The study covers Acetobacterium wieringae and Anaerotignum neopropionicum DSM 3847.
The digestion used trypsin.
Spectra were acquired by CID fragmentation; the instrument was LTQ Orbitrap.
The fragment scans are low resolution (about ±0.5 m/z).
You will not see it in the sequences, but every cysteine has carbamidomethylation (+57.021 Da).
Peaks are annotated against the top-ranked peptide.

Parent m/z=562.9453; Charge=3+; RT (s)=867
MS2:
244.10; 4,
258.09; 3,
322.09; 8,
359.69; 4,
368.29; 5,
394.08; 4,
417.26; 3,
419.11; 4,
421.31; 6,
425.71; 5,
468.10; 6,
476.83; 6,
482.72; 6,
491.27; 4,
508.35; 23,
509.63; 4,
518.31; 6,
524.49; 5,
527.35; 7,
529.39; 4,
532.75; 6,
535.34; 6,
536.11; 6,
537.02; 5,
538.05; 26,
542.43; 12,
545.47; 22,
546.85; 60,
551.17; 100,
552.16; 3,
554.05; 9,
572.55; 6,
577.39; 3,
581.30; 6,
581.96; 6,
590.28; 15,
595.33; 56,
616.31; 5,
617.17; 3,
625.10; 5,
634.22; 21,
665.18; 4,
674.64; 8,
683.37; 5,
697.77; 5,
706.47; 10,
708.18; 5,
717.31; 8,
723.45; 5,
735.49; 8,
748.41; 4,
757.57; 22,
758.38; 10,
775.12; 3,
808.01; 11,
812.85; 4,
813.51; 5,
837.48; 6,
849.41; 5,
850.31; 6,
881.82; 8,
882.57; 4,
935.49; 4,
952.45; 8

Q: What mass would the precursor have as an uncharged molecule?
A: Result 1685.814 Da; calc: (m/z − 1.00728) × 3.

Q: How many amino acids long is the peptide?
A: Number of residues: 15.

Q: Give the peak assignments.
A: y2 = 322.09; b7^2 = 368.29; y8^2 = 476.83; y4 = 508.35; y9^2 = 527.35; b5 = 535.34; b10-H2O^2 = 538.05; b10^2 = 546.85; b11^2 = 590.28; y5 = 595.33; b13-H2O^2 = 674.64; y6-NH3 = 706.47; y6 = 723.45; b7 = 735.49; y7 = 837.48; y8 = 952.45

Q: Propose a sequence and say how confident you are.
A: VHALNVTDNQSSVM[Oxidation]R (confidence 99%)